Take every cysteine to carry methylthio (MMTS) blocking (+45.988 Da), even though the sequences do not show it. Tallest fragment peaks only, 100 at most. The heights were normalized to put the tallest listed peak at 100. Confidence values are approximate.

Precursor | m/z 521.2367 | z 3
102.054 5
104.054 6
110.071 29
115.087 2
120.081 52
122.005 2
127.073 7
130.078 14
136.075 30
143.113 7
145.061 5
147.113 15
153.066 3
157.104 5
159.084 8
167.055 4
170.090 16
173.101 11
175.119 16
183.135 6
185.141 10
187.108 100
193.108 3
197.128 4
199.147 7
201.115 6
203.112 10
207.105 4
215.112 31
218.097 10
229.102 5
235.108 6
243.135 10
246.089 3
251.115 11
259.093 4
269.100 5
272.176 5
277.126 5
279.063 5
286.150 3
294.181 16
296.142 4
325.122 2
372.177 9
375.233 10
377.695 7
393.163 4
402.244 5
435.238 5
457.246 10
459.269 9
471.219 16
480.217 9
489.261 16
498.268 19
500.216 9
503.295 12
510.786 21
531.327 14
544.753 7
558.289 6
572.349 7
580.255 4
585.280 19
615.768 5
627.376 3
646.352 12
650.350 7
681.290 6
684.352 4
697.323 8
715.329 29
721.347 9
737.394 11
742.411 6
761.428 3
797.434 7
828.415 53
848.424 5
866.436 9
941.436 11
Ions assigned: 147.113 is y1, 393.163 is y3, 941.436 is y8, 471.219 is y8^2, 544.753 is y9^2, 246.089 is b2, 585.280 is b10^2, 715.329 is y12-H2O^2, 218.097 is a2, 104.054 is Imm-M, 110.071 is Imm-H, 120.081 is Imm-F
ID: NMLDFPQHVSPCK
Chance of being right: 0.90
Other contenders: nothing close
Formula: C67H104N18O19S3
Theoretical neutral mass: 1560.6887 Da
Precursor error: -0.3 ppm
Matched intensity: 22%
Cleavages seen: 5 of 12
Protein match: Thimet oligopeptidase (THOP1, A0A8V1AES1)
Position in protein: 77-89
Precursor neutral mass: 1560.688 Da

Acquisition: The sample derives from Gallus gallus. Experimental condition: strain: specific-pathogen-free White Leghorn; material: spleen; time: 4 days post-infection. The protease used was trypsin. The measurements were made on Q Exactive.